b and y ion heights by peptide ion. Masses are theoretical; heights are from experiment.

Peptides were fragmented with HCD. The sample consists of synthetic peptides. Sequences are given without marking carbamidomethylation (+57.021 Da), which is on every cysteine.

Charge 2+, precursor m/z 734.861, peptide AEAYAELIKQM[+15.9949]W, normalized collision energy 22
201.087|29 <b2>
205.097|22 <y1>
272.124|42 <b3>
352.133|25 <y2>
435.187|26 <b4>
480.191|13 <y3>
506.225|21 <b5>
559.298|12 <b10++>
599.302|9 <y9++>
608.286|100 <y4>
632.816|37 <b11++>
634.821|12 <y10++>
635.267|26 <b6>
699.342|2 <y11++>
721.370|66 <y5>
748.351|50 <b7>
834.454|45 <y6>
861.435|44 <b8>
963.497|53 <y7>
989.530|5 <b9>
1034.534|61 <y8>
1117.589|20 <b10>
1197.597|20 <y9>
1264.624|17 <b11>
1268.634|13 <y10>

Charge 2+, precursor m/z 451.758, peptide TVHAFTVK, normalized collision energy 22
147.113|9 <y1>
201.123|14 <b2>
338.182|9 <b3>
351.700|100 <y6++>
378.706|2 <b7++>
401.235|4 <y7++>
409.219|3 <b4>
494.297|2 <y4>
556.288|4 <b5>
565.334|12 <y5>
657.336|2 <b6>
702.393|35 <y6>
756.404|2 <b7>

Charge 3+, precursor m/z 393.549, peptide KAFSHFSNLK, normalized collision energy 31
147.113|69 <y1>
200.139|9 <b2>
260.197|21 <y2>
286.153|9 <b5++>
304.674|3 <y5++>
347.208|1 <b3>
359.687|5 <b6++>
373.203|58 <y6++>
374.240|11 <y3>
403.203|8 <b7++>
416.719|60 <y7++>
434.240|17 <b4>
460.225|14 <b8++>
461.272|75 <y4>
490.253|39 <y8++>
516.767|17 <b9++>
525.772|73 <y9++>
571.299|28 <b5>
608.340|100 <y5>
718.367|2 <b6>
745.399|24 <y6>
805.399|2 <b7>
832.431|43 <y7>
919.442|6 <b8>
979.500|2 <y8>

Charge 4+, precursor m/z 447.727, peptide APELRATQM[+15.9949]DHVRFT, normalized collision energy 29
120.066|2 <y1>
169.097|4 <b2>
267.134|1 <y2>
284.166|1 <b5++>
298.140|1 <b3>
330.185|11 <y5++>
387.698|2 <y6++>
423.235|7 <y3>
459.895|1 <y11+++>
461.216|2 <y7++>
497.589|22 <y12+++>
507.925|1 <b13+++>
522.303|13 <y4>
525.245|1 <y8++>
540.603|62 <y13+++>
572.954|100 <y14+++>
575.769|1 <y9++>
611.288|1 <y10++>
633.798|1 <b11++>
659.362|6 <y5>
689.338|1 <y11++>
745.880|3 <y12++>
774.389|3 <y6>
810.402|3 <y13++>
921.425|1 <y7>

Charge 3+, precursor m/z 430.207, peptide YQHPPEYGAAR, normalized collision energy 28
159.100|2 <y3++>
175.119|10 <y1>
187.611|2 <y4++>
246.156|12 <y2>
263.624|2 <b4++>
269.143|10 <y5++>
292.129|6 <b2>
312.150|1 <b5++>
317.193|14 <y3>
374.215|100 <y4>
376.672|15 <b6++>
382.190|17 <y7++>
429.188|34 <b3>
430.717|91 <y8++>
458.203|1 <b7++>
486.714|1 <b8++>
499.246|13 <y9++>
526.241|5 <b4>
537.278|67 <y5>
563.275|5 <y10++>
623.294|1 <b5>
666.321|11 <y6>
752.336|27 <b6>
763.373|20 <y7>
860.426|33 <y8>
915.400|1 <b7>
972.421|1 <b8>

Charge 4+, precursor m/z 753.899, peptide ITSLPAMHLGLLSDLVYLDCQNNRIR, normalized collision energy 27
175.119|4 <y1>
215.139|26 <b2>
302.171|3 <b3>
415.255|3 <b4>
480.743|7 <y7++>
594.799|3 <y9++>
676.330|10 <y10++>
725.865|9 <y11++>
767.071|9 <y19+++>
782.407|7 <y12++>
810.751|4 <y20+++>
834.430|4 <y21+++>
839.920|2 <y13++>
851.444|2 <b8>
866.781|100 <y22+++>
883.436|9 <y14++>
904.476|10 <y23+++>
933.486|44 <y24+++>
939.978|8 <y15++>
967.169|28 <y25+++>
996.520|2 <y16++>
1021.550|1 <b10>
1025.031|22 <y17++>
1027.056|1 <b19++>
1081.573|15 <y18++>
1134.634|1 <b11>
1150.102|11 <y19++>
1215.623|2 <y20++>
1251.141|1 <y21++>
1299.668|5 <y22++>

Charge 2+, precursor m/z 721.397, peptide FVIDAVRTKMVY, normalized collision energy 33
182.081|18 <y1>
247.144|100 <b2>
281.150|17 <y2>
360.228|4 <b3>
475.255|6 <b4>
484.273|7 <y8++>
540.285|5 <y4>
541.787|4 <y9++>
546.292|4 <b5>
581.326|31 <b10++>
598.329|37 <y10++>
630.860|25 <b11++>
647.863|9 <y11++>
797.434|15 <y6>
801.462|8 <b7>
896.502|18 <y7>
902.509|12 <b8>
967.539|38 <y8>
1030.604|30 <b9>
1082.566|73 <y9>
1161.645|16 <b10>
1195.650|85 <y10>

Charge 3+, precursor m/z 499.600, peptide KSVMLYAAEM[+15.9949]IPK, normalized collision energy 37
147.113|18 <y1>
216.134|4 <b2>
244.166|100 <y2>
280.167|1 <b5++>
315.203|13 <b3>
352.686|2 <y6++>
357.250|13 <y3>
397.217|7 <b7++>
446.243|25 <b4>
504.285|15 <y4>
559.327|75 <b5>
633.328|23 <y5>
704.365|46 <y6>
722.391|25 <b6>
775.402|29 <y7>
793.428|10 <b7>
938.465|6 <y8>

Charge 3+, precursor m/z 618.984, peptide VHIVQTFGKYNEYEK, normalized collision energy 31
147.113|35 <y1>
237.135|100 <b2>
276.155|11 <y2>
350.219|33 <b3>
439.219|9 <y3>
449.287|9 <b4>
487.235|5 <y7++>
515.746|6 <y8++>
568.261|4 <y4>
577.346|9 <b5>
587.324|5 <b10++>
589.280|4 <y9++>
639.804|9 <y10++>
644.346|2 <b11++>
678.393|10 <b6>
682.304|10 <y5>
703.833|18 <y11++>
708.867|4 <b12++>
753.367|44 <y12++>
809.909|71 <y13++>
825.462|3 <b7>
845.368|23 <y6>
878.439|6 <y14++>
882.483|4 <b8>
973.463|6 <y7>
1030.484|26 <y8>
1177.552|13 <y9>
1278.600|13 <y10>
1406.659|3 <y11>
1505.727|2 <y12>

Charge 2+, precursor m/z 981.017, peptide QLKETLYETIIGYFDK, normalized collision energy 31
147.113|36 <y1>
242.150|20 <b2>
262.140|19 <y2>
409.208|54 <y3>
499.287|12 <b4>
572.271|15 <y4>
629.293|100 <y5>
742.377|54 <y6>
860.446|73 <y14++>
956.509|20 <y8>
1085.551|41 <y9>
1248.615|88 <y10>
1361.699|15 <y11>
1462.746|64 <y12>
1591.789|23 <y13>
1719.884|20 <y14>